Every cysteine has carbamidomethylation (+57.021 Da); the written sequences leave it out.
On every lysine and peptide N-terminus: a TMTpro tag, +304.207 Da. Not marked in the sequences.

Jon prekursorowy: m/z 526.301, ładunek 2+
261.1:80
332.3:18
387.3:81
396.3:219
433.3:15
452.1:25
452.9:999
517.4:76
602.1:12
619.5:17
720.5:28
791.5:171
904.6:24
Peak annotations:
y2+: 261.1
y3+: 332.3
y4+: 433.3
p-H2O++: 517.4
b4+: 619.5
b5+: 720.5
b6+: 791.5
b7+: 904.6
Potential peptides:
#1 TAAATALE (prob. 99%)
Formula: C39[13C]7H79N9[15N]2O16; Explained intensity: 24%; Bonds covered: 4 of 7; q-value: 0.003; Cleavage: one end was not made by the enzyme

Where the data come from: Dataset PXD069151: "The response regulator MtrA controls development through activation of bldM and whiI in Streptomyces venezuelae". Sample from Streptomyces venezuelae. Experimental condition: strain: NRRL B-65442; material: mycelium from agar colonies; time: 5 days; mixed channels: wild type and mtrA deletion, each on MYM agar and R2YE agar; genome: NZ_CP018074.1. Protease used: trypsin. Instrument: Orbitrap Eclipse, CID. The fragment scans are low resolution (about ±0.5 m/z).